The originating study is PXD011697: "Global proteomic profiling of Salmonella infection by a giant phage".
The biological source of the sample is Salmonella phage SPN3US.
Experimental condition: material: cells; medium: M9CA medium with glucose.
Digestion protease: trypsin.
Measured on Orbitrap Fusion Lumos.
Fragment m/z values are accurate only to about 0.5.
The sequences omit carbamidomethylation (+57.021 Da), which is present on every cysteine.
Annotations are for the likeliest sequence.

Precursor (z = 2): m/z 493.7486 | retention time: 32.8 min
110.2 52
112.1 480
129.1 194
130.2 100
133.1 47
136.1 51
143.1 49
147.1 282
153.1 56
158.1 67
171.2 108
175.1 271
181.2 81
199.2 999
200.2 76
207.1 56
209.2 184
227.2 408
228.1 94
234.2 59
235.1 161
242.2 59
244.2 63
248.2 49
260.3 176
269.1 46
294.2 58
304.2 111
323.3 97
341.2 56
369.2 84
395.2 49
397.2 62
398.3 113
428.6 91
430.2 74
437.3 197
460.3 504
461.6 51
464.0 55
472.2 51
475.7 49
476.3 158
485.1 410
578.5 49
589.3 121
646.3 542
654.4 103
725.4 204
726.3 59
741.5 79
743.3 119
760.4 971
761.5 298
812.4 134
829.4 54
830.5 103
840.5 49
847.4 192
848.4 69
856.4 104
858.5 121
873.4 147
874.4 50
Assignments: a1 at 112.1; y1-NH3 at 158.1; y1 at 175.1; a2 at 199.2; b2-H2O at 209.2; b2 at 227.2; y2 at 304.2; b3 at 341.2; b4 at 398.3; y4 at 460.3; precursor-H2O++ at 485.1; y5 at 589.3; y6 at 646.3; y7 at 760.4; y7 iso1 at 761.5; b8 at 812.4; y8-H2O at 829.4; y8 at 847.4; y8 iso1 at 848.4
Suggested sequence: [Delta:H(2)C(2)]-ISNGEGVER (65%)
Precursor neutral mass: 985.483 Da